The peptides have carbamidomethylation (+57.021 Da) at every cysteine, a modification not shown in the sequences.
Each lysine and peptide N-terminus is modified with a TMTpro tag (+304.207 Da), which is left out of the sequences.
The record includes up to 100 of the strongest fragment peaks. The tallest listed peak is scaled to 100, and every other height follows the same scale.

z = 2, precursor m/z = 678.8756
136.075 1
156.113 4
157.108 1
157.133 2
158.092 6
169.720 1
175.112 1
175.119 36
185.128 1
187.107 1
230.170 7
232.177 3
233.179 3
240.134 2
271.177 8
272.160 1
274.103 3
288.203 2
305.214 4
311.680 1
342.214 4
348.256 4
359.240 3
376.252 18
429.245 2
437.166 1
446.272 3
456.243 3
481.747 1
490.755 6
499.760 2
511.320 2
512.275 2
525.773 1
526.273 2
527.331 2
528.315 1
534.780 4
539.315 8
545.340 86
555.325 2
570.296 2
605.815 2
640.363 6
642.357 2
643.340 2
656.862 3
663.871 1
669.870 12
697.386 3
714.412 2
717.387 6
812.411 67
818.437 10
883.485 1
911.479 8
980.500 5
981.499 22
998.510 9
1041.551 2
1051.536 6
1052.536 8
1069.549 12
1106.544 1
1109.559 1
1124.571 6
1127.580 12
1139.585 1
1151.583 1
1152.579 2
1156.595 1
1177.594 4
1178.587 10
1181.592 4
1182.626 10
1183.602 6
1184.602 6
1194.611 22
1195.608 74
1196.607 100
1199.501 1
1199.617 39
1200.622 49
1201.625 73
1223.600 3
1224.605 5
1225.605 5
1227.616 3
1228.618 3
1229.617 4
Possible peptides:
* AYTGDVSALR, probability 99%
PTMs: only the fixed ones
Formula: C53[13C]7H98N14[15N]2O19
Theoretical neutral mass: 1355.7370 Da
Error: -0.2 ppm
Protein match: Glutaminase kidney isoform, mitochondrial (Gls, D3Z7P3)
Protein positions: 566-575
Neutral mass: 1355.737 Da
Assigned peaks: [(175.119, "y1+ +R"), (288.203, "y2+ +L"), (359.240, "y3+ +A"), (446.272, "y4+ +S"), (545.340, "y5+ +V"), (717.387, "y7+ +GD"), (818.437, "y8+ +T"), (981.499, "y9+ +Y"), (376.252, "b1+ +A"), (539.315, "b2+ +Y"), (640.363, "b3+ +T"), (697.386, "b4+ +G"), (812.411, "b5+ +D"), (911.479, "b6+ +V"), (998.510, "b7+ +S"), (1069.549, "b8+ +A"), (1182.626, "b9+ +L"), (157.108, "y1-H2O+"), (158.092, "y1-NH3+"), (271.177, "y2-NH3+"), (342.214, "y3-NH3+"), (429.245, "y4-NH3+"), (527.331, "y5-H2O+"), (528.315, "y5-NH3+"), (642.357, "y6-H2O+"), (643.340, "y6-NH3+"), (980.500, "b7-H2O+"), (1051.536, "b8-H2O+"), (348.256, "a1+"), (511.320, "a2+"), (883.485, "a6+"), (1041.551, "a8+"), (669.870, "precursor-H2O++"), (157.133, "internal AL-CO"), (185.128, "internal AL"), (187.107, "internal VS"), (272.160, "internal SAL"), (274.103, "internal TGD"), (437.166, "internal YTGD"), (136.075, "Imm-Y"), (305.214, "intact tag"), (1052.536, "b8-H2O+ isotope")]

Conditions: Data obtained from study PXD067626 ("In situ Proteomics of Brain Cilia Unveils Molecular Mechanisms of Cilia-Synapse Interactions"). The sample originates from Mus musculus. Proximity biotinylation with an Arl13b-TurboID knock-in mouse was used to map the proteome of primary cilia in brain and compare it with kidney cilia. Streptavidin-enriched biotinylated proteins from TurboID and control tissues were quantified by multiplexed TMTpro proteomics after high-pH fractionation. Conditions of this sample: extract: streptavidin-enriched biotinylated proteins; fraction: fraction 4. For digestion, trypsin was used. The fragments were produced by HCD.